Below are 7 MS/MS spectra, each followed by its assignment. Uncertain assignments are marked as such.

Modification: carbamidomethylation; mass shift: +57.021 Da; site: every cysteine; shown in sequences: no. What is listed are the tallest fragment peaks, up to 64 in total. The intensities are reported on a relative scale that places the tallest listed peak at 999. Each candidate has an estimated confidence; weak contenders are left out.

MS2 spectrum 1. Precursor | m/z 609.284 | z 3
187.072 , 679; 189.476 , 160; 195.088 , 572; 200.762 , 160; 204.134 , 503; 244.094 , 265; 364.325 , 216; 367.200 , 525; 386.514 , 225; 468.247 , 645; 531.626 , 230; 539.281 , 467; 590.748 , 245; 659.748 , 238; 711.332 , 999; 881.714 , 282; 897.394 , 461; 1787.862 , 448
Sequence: GHKFSVSGEGEGDATYGK (prob. 0.90)
Molecular formula: C78H116N22O29
Explained intensity: 70%
Protein match: Green fluorescent protein (GFP, P42212)
What each peak is:
* 711.332 = y7
* 187.072 = int GE
* 468.247 = y4
* 195.088 = b2
* 367.200 = y3
* 204.134 = y2
* 539.281 = y5
* 897.394 = y9
* 244.094 = int GEG

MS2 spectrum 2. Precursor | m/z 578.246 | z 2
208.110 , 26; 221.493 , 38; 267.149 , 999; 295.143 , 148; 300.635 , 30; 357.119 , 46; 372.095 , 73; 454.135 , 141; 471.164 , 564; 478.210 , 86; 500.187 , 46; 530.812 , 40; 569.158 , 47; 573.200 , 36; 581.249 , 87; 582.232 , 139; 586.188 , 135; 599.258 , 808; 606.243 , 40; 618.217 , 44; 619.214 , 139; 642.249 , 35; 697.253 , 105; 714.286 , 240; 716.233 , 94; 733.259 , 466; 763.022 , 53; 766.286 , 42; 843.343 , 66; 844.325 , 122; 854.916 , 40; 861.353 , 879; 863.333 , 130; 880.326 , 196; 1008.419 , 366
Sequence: FFFDVGCNK + a sodium ion in place of a proton (+21.982 Da) (site open) (prob. 0.90)
Protein match: Transcriptional regulator protein Pur-beta (PURB, Q96QR8)
What each peak is:
* 267.149 = a2
* 861.353 = y7
* 1008.419 = y8
* 714.286 = y6
* 295.143 = b2
* 454.135 = int D[Cation:Na]VGC
* 844.325 = y7-NH3
* 697.253 = y6-NH3
* 478.210 = y4
* 843.343 = y7-H2O

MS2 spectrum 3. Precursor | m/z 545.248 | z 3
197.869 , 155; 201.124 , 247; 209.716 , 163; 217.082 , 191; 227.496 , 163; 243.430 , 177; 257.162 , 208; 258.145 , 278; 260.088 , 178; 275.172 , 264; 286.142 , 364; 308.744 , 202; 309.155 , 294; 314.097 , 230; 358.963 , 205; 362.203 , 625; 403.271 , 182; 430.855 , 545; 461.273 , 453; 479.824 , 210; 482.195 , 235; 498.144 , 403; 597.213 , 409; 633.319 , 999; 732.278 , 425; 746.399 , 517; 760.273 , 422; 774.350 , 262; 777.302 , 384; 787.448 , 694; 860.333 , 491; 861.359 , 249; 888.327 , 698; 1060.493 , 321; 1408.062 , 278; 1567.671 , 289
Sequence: SGDSEVYQLGDVSQK with a sodium ion in place of a proton (+21.982 Da); the site is not settled (prob. 0.90)
Protein match: Single-stranded DNA-binding protein, mitochondrial (SSBP1, Q04837)
What each peak is:
* 633.319 = y6
* 888.327 = b8
* 362.203 = y3
* 746.399 = y7
* 461.273 = y4
* 732.278 = a7
* 760.273 = b7
* 597.213 = b6
* 498.144 = b5
* 286.142 = int LGD
* 258.145 = y2-NH3
* 275.172 = y2
* 257.162 = y2-H2O
* 217.082 = int SE

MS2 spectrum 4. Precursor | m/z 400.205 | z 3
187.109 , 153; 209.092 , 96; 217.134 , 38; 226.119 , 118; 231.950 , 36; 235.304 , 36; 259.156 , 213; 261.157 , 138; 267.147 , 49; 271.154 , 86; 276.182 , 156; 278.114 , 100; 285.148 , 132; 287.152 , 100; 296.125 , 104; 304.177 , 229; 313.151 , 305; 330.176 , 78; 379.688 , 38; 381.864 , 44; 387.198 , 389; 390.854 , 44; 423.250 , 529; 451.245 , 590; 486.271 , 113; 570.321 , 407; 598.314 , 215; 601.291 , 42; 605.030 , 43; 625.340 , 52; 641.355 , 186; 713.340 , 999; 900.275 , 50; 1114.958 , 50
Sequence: RFFFDVGS[Dehydrated]NK (prob. 0.90)
Molecular formula: C57H79N15O14
Explained intensity: 74%
Protein match: Transcriptional activator protein Pur-alpha (PURA, Q00577)
What each peak is:
* 713.340 = b5
* 451.245 = b3
* 423.250 = a3
* 570.321 = a4
* 387.198 = y4
* 313.151 = y3-NH3
* 304.177 = b2
* 598.314 = b4
* 276.182 = a2
* 261.157 = y2
* 226.119 = int VGS[Dehydrated]
* 486.271 = y5
* 287.152 = b2-NH3
* 330.176 = y3
* 601.291 = y6

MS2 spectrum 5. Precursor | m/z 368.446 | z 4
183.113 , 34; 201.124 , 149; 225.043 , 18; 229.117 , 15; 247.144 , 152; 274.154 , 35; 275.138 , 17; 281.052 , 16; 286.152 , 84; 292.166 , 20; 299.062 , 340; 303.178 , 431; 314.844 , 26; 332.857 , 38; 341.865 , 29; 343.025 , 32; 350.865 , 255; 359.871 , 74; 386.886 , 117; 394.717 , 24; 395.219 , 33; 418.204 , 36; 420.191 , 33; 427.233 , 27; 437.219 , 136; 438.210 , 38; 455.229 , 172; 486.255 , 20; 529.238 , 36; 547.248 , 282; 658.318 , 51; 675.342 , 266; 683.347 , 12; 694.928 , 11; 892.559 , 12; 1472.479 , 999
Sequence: KYYLDLKEN[Deamidated]QR (prob. 0.99)
Molecular formula: C66H103N17O21
Explained intensity: 45%
What each peak is:
* 303.178 = y2
* 547.248 = y4
* 675.342 = y5
* 455.229 = b3
* 201.124 = int LD-CO
* 437.219 = b3-H2O
* 286.152 = y2-NH3
* 658.318 = y5-NH3
* 529.238 = y4-H2O
* 418.204 = y3
* 274.154 = b2-H2O
* 427.233 = a3
* 394.717 = y6++
* 486.255 = int DLKE
* 292.166 = b2
* 275.138 = b2-NH3
* 229.117 = int LD
* 683.347 = b5

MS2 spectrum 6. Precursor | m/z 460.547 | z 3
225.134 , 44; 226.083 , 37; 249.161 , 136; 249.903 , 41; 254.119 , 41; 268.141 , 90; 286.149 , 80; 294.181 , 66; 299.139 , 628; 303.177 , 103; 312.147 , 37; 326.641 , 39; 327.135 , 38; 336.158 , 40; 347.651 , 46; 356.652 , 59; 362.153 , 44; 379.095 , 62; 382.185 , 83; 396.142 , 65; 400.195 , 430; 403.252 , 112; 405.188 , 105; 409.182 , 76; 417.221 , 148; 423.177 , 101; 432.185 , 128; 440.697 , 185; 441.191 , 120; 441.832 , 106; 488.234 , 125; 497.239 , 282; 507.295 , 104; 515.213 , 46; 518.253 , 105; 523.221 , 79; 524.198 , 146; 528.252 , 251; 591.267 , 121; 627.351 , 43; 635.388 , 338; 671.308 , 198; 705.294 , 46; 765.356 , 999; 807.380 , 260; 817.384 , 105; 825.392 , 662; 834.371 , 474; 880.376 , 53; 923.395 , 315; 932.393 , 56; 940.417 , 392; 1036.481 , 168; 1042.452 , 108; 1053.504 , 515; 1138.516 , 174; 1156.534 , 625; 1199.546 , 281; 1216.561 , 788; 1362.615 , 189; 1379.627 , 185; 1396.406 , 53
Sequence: YYLDLKENQR, carrying a calcium ion in place of two protons (+37.947 Da) at an undetermined site (prob. 0.90)
What each peak is:
* 1216.561 = y9
* 825.392 = y6
* 299.139 = a2
* 1053.504 = y8
* 400.195 = y3-NH3
* 940.417 = y7
* 923.395 = y7-NH3
* 1199.546 = y9-NH3
* 807.380 = y6-H2O
* 1379.627 = parent
* 1036.481 = y8-NH3
* 417.221 = y3
* 518.253 = y8-H2O++
* 303.177 = y2
* 286.149 = y2-NH3
* 523.221 = int LKE[Cation:Ca]N
* 356.652 = y5++
* 347.651 = y5-H2O++
* 327.135 = b2

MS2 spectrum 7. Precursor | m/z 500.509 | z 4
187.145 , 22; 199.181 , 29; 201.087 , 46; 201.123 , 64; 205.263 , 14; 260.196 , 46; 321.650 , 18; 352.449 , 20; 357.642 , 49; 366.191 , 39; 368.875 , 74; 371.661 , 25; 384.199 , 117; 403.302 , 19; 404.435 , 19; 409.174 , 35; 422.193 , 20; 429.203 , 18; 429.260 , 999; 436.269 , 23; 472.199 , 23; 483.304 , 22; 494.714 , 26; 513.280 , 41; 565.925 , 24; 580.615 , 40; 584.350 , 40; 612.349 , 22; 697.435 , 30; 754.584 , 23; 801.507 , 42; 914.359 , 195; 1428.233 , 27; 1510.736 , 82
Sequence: AEVKFEGDTLVNRIELK, carrying a calcium ion in place of two protons (+37.947 Da) at an undetermined site (prob. 0.40)
What each peak is:
* 914.359 = b8
* 260.196 = y2
* 201.087 = b2
* 580.615 = b15+++
* 371.661 = b6++
* 436.269 = y7++

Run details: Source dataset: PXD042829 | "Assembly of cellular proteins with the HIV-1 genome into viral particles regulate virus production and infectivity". The sample was obtained from Homo sapiens. The enzyme used for digestion was trypsin. The measurements were made on Q Exactive. The peak lists were processed by MaxQuant, which moves fragments of known charge to their 1+ m/z.